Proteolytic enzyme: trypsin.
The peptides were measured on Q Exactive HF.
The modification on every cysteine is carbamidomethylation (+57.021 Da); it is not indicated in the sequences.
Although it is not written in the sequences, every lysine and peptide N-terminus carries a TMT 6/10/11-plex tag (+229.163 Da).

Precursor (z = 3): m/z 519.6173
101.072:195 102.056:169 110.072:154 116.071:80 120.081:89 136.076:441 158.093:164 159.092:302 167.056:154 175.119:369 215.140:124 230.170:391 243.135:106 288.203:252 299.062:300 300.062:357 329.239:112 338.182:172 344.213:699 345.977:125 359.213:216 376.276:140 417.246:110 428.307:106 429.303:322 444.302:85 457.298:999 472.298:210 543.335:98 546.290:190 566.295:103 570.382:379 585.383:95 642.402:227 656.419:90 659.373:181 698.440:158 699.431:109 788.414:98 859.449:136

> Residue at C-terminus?
Arginine (R)

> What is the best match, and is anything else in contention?
EILGYWVEYR 99%

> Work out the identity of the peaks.
102.056 imm. E, 136.076 imm. Y, 158.093 y1-NH3+, 159.092 imm. W, 175.119 y1+, 230.170 tag ion, 338.182 y2+, 359.213 b1+, 444.302 a2+, 472.298 b2+, 566.295 y4+, 585.383 b3+, 642.402 b4+